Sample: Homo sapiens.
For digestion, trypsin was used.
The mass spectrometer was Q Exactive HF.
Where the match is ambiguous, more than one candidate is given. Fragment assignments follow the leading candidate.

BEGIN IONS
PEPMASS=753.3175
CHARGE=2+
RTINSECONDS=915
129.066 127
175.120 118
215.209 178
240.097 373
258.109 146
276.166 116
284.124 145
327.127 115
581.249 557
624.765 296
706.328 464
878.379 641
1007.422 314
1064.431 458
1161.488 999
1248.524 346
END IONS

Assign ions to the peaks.
175.120	y1 +R
276.166	y2 +T
706.328	y6
878.379	y8 +GD
1007.422	y9 +E
1064.431	y10 +G
1161.488	y11 +P
581.249	y11++
1248.524	y12 +S
624.765	y12++
258.109	b2 +EQ
240.097	b2-H2O
327.127	b3-H2O
284.124	int(PGE)

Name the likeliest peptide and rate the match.
EQSPGEGDGNC[Carbamidomethyl]VTR (99%)

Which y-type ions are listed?
y1, y2, y6, y8, y9, y10, y11 and y12.